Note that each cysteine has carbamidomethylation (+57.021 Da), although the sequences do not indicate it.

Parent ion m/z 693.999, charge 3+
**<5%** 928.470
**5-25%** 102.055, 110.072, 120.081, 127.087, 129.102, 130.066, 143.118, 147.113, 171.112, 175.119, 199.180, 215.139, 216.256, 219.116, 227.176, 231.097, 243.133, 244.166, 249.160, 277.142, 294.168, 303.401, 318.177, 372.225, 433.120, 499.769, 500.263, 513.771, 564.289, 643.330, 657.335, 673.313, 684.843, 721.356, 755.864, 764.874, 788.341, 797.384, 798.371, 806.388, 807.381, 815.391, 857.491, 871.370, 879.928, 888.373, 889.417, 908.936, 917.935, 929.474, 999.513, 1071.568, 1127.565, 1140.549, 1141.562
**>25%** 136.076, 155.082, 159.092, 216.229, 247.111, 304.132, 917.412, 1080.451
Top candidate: HRPHEVGSVQWAGSTFGPM
Match probability: 99%
Competing matches: nothing close
Mods: none | Formula: C92H134N28O26S | Calculated mass: 2078.9745 Da | Cleavages seen: 9 of 18 | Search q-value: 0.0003 | Organism: Homo sapiens | Measured neutral mass: 2078.975 Da | Termini: one end was not made by the enzyme
Fragment matches:
y2 247.111
y3 304.132
b2 294.168
b9 999.513
b9(2+) 500.263
b10 1127.565
b10(2+) 564.289
b11(2+) 657.335
b13(2+) 721.356
b14(2+) 764.874
b15(2+) 815.391
b2-NH3 277.142
b14-H2O(2+) 755.864
b15-H2O(2+) 806.388
b16-H2O(2+) 879.928
b17-NH3(2+) 908.936
Imm-E 102.055
Imm-H 110.072
Imm-F 120.081
Imm-W 159.092

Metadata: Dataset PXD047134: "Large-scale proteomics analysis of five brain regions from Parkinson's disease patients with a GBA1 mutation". The sample under study is from Homo sapiens. Sample conditions: material: brain tissue; clinical group: idiopathic Parkinson's disease. Protease: trypsin. How were the spectra acquired? On Q Exactive HF, using HCD.